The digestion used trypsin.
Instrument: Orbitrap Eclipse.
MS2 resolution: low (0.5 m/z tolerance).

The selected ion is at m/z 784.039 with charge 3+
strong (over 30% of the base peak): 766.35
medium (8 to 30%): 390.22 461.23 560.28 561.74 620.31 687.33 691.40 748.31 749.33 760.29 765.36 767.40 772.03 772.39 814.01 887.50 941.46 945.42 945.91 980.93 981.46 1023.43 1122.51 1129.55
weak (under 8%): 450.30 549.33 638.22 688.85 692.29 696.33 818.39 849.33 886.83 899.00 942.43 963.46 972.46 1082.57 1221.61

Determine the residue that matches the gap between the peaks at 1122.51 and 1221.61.
Spacing 99.10 -> valine (V), residue mass 99.07.

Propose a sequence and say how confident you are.
EMFQTESGLVVSTYSMVANTR (prob. 99%)

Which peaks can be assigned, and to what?
390.22 -> y3, 461.23 -> y4, 560.28 -> y5, 561.74 -> b10++, 620.31 -> b5-NH3, 691.40 -> y6, 692.29 -> y6 isotope, 696.33 -> b13-H2O++, 748.31 -> b6-H2O, 766.35 -> b6, 767.40 -> b6 isotope, 886.83 -> b16-H2O++, 899.00 -> y17-H2O++, 941.46 -> y8, 942.43 -> y8 isotope, 945.42 -> b17++, 980.93 -> b18++, 1023.43 -> b9, 1122.51 -> b10, 1129.55 -> y10, 1221.61 -> b11

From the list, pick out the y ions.
y3, y4, y5, y6, y8 and y10.

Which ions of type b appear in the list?
b6, b9, b10, b11, b17 and b18.

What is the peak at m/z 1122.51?
mz=1122.51; ion=b10; description=the first 10 residues (EMFQTESGLV), charge 1+